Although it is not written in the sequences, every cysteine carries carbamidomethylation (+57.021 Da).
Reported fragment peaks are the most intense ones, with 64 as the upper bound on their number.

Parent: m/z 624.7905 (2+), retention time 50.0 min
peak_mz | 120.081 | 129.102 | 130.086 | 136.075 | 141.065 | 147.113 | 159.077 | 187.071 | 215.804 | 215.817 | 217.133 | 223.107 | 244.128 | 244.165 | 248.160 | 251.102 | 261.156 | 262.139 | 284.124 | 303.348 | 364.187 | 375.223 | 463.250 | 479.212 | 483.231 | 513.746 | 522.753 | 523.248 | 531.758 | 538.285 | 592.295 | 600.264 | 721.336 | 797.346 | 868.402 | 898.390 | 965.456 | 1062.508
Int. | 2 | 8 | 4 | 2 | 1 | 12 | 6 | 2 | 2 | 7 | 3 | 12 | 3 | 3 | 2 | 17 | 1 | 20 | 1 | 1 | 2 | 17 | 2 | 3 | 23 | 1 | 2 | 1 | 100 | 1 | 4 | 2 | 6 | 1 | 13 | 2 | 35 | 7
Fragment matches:
y1	147.113
y2	248.160
y4	463.250
y5	592.295
y6	721.336
y7	868.402
y8	965.456
y8++	483.231
y9	1062.508
y9++	531.758
b2	187.071
b3	284.124
y1-H2O	129.102
y1-NH3	130.086
y9-H2O++	522.753
y9-NH3++	523.248
a2	159.077
PPFEE internal	600.264
immonium F	120.081
Best candidate: DAPPFEEQSTK
Assignment confidence: confident, 99%
Next best: none in contention
Mods: none | Elemental formula: C54H81N13O21 | Monoisotopic mass: 1247.5670 Da | Error: -0.4 ppm | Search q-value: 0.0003 | Protein: ATP synthase subunit beta (atpD, B9L7Y7) | Order taken from the database: D1-A2, Q8-S9

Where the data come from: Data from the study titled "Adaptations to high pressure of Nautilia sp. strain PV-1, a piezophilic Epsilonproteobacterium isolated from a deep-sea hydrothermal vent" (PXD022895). The sample material stems from Nautilia sp. PV-1. Digestion of the proteins employed trypsin. These spectra were measured on Q Exactive HF.